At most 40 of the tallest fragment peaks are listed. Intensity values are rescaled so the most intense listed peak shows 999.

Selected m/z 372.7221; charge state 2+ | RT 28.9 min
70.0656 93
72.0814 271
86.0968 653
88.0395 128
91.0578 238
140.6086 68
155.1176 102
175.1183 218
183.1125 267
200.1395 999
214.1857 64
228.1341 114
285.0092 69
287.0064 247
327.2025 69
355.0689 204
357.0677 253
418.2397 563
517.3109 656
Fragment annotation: 175.1183 (y(1) +R), 418.2397 (y(4) +GSV), 517.3109 (y(5) +V), 228.1341 (b(2) +NL), 327.2025 (b(3) +V), 200.1395 (a(2)), 72.0814 (immonium V), 86.0968 (immonium L/I)
Candidate sequences:
  NLVGSVR, good, 90%
Theoretical neutral mass: 743.4290 Da; Explained intensity: 67%; Cleavages seen: 3 of 6; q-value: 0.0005; Observed mass: 743.430 Da

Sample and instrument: Sample species: Microbacterium sp. Recorded for this sample: strain: Viu2A. For digestion, trypsin was used. Mass spectrometer used: Q Exactive HF.